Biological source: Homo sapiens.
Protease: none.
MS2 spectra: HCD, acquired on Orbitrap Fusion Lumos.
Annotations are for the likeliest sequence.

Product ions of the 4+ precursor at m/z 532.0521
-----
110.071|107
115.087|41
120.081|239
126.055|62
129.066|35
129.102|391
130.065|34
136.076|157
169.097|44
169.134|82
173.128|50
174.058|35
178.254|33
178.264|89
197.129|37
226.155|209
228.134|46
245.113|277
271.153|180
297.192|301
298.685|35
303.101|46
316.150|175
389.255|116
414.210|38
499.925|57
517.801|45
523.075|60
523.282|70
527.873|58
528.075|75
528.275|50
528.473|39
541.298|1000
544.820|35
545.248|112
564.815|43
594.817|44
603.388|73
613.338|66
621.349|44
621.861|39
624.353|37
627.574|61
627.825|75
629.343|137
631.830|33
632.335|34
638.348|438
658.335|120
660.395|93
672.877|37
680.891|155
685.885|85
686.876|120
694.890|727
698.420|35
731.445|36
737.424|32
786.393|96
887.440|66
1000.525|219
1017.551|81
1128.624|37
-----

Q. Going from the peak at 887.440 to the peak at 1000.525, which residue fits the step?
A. Observed 113.085, residue mass 113.084, matched to leucine or isoleucine (L/I).

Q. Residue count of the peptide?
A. The peptide has 18 residues.

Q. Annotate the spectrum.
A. y(2) +PE at 245.113, y(3) +A at 316.150, y(5) +PK at 541.298, y(5)++ at 271.153, y(7) +PV at 737.424, b(3) +ERQ at 414.210, b(4) +M at 545.248, b(5) +L at 658.335, b(6) +Q at 786.393, b(7) +T at 887.440, b(8) +L at 1000.525, b(9) +K at 1128.624, b(9)++ at 564.815, b(10)++ +F at 638.348, b(11)++ +L at 694.890, b(10)-H2O++ at 629.343, b(11)-H2O++ at 685.885, internal AP at 169.097, internal PV-CO at 169.134, internal PV at 197.129, internal PK at 226.155, internal PKA at 297.192, internal LKF at 389.255, imm(F) at 120.081

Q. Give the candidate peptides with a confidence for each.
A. ERQMLQTLKFLPVPKAPE
Reliability: confident, 99%

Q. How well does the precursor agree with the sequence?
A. The computed m/z is 532.0514; the error is therefore +1.3 ppm.

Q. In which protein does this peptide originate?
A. FSD1-like protein (FSD1L, Q9BXM9), residues 184 to 201.